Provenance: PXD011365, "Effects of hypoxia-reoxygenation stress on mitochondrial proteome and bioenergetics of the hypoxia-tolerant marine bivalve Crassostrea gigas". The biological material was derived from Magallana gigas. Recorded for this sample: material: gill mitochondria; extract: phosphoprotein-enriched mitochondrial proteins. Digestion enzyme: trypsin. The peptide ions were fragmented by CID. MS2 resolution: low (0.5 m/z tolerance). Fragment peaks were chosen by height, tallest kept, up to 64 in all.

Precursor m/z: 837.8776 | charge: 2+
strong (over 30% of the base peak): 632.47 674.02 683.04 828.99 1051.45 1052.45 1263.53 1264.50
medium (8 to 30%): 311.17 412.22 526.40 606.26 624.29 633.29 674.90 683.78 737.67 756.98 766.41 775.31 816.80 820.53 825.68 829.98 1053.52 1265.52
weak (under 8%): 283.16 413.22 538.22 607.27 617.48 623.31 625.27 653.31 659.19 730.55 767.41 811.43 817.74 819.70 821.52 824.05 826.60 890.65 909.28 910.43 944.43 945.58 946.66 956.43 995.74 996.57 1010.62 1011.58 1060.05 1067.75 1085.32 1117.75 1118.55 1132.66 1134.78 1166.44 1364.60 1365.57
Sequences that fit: {"FYTPDPGMLDEFSR": "firm"}
Mods: none; Molecular formula: C76H107N17O24S; Error: +0.6 ppm; Share of listed intensity explained: 69%
What each peak is:
538.22  y4
653.31  y5 +D
766.41  y6 +L
1051.45  y9 +PGM
526.40  y9++
1166.44  y10 +D
1263.53  y11 +P
632.47  y11++
1364.60  y12 +T
683.04  y12++
311.17  b2 +FY
412.22  b3 +T
624.29  b5 +PD
909.28  b8 +PGM
674.02  y12-H2O++
606.26  b5-H2O
283.16  a2
828.99  prec-H2O++
413.22  b3 13C
625.27  b5 13C
767.41  y6 13C
1052.45  y9 13C
1264.50  y11 13C
1365.57  y12 13C